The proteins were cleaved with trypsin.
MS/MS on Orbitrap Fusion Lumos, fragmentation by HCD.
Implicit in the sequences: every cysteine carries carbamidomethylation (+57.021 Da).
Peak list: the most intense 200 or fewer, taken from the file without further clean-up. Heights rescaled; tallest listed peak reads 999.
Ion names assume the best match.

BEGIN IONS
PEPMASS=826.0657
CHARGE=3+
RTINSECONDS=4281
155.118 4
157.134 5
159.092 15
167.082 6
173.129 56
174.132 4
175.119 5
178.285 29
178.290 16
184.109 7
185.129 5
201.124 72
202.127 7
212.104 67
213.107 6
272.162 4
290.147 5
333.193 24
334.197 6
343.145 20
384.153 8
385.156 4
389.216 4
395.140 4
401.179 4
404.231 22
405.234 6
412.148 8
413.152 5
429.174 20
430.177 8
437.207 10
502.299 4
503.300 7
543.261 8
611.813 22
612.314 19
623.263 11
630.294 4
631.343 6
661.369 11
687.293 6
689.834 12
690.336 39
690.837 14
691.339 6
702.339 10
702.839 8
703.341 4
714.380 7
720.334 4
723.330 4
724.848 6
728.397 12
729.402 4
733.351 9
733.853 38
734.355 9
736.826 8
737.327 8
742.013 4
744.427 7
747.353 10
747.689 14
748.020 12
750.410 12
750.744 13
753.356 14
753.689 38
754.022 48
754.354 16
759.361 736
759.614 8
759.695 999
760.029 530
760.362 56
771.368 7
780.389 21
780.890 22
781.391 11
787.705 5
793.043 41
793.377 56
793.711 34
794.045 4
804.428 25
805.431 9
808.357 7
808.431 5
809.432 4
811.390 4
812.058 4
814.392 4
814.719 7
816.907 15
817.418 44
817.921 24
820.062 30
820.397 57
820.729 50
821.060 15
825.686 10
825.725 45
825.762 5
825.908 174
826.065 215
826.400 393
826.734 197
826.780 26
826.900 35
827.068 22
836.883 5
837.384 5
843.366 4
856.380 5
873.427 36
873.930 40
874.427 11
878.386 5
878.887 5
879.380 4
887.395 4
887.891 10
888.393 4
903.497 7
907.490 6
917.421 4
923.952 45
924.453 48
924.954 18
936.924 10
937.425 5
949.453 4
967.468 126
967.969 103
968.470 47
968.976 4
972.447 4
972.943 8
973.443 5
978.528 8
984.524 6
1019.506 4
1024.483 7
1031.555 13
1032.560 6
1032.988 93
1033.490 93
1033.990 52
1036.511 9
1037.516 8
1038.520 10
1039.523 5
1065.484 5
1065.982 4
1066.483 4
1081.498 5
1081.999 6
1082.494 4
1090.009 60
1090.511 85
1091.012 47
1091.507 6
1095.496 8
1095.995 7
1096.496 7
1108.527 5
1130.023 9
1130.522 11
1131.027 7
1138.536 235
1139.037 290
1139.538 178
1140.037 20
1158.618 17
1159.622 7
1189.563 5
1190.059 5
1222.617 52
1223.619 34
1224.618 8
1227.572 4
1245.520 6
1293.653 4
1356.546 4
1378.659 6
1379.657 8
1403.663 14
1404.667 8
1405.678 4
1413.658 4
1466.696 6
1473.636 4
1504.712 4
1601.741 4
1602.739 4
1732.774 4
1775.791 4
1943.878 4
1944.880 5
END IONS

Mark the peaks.
159.092 is imm. W, 173.129 is a_2, 174.132 is a_2 iso1, 184.109 is internal-PN-CO, 201.124 is b_2, 202.127 is b_2 iso1, 212.104 is internal-PN, 213.107 is internal-PN iso1, 333.193 is y_2, 334.197 is y_2 iso1, 343.145 is internal-PNM, 404.231 is y_3, 405.234 is y_3 iso1, 430.177 is internal-PNMS, 503.300 is y_4, 543.261 is b_5, 630.294 is b_6, 661.369 is y_6, 702.339 is y_12 2+, 702.839 is y_12 2+ iso1, 703.341 is y_12 2+ iso2, 759.361 is y_19 3+, 759.695 is y_19 3+ iso1, 760.029 is y_19 3+ iso2, 760.362 is y_19 3+ iso3, 780.389 is y_13 2+, 780.890 is y_13 2+ iso1, 781.391 is y_13 2+ iso2, 793.043 is y_20 3+, 793.377 is y_20 3+ iso1, 793.711 is y_20 3+ iso2, 794.045 is y_20 3+ iso3, 804.428 is y_7, 805.431 is y_7 iso1, 820.062 is p-H2O 3+, 820.397 is p-NH3 3+, 820.729 is p-NH3 3+ iso1, 821.060 is p-NH3 3+ iso2, 826.065 is p 3+, 826.400 is p 3+ iso1, 826.734 is p 3+ iso2, 827.068 is p 3+ iso3, 836.883 is b_14 2+, 837.384 is b_14 2+ iso1, 873.427 is y_14 2+, 873.930 is y_14 2+ iso1, 874.427 is y_14 2+ iso2, 903.497 is y_8, 917.421 is b_8, 923.952 is y_15 2+, 924.453 is y_15 2+ iso1, 924.954 is y_15 2+ iso2, 967.468 is y_16 2+, 967.969 is y_16 2+ iso1, 968.470 is y_16 2+ iso2, 968.976 is y_16 2+ iso3, 1024.483 is y_17-NH3 2+, 1031.555 is y_9, 1032.560 is y_9 iso1, 1032.988 is y_17 2+, 1033.490 is y_17 2+ iso1, 1033.990 is y_17 2+ iso2, 1081.498 is y_18-NH3 2+, 1081.999 is y_18-NH3 2+ iso1, 1082.494 is y_18-NH3 2+ iso2, 1090.009 is y_18 2+, 1090.511 is y_18 2+ iso1, 1091.012 is y_18 2+ iso2, 1091.507 is y_18 2+ iso3, 1130.023 is y_19-NH3 2+, 1130.522 is y_19-NH3 2+ iso1, 1131.027 is y_19-NH3 2+ iso2, 1138.536 is y_19 2+, 1139.037 is y_19 2+ iso1, 1139.538 is y_19 2+ iso2, 1140.037 is y_19 2+ iso3, 1403.663 is y_12, 1404.667 is y_12 iso1, 1405.678 is y_12 iso2

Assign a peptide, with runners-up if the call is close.
VTPNMSTWRPCDQVE(me)SAVAWK (probable)